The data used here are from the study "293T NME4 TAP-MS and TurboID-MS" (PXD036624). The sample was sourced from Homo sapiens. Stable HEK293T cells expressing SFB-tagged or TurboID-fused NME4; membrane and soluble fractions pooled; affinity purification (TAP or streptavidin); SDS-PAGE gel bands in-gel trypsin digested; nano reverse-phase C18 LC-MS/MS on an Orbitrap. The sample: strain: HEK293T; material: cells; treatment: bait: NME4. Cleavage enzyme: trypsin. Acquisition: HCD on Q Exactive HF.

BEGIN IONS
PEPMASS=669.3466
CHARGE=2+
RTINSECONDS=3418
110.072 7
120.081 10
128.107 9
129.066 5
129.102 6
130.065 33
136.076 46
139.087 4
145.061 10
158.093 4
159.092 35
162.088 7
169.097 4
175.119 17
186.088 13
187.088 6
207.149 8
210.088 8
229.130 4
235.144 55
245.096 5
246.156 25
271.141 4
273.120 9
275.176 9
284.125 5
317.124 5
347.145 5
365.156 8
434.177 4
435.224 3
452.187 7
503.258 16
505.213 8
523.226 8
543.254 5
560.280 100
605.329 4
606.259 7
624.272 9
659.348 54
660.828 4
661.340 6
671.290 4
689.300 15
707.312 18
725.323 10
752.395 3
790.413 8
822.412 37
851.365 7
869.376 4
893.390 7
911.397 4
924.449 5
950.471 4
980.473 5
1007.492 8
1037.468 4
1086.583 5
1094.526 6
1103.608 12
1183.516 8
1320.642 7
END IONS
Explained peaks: -
Possible peptides: unknown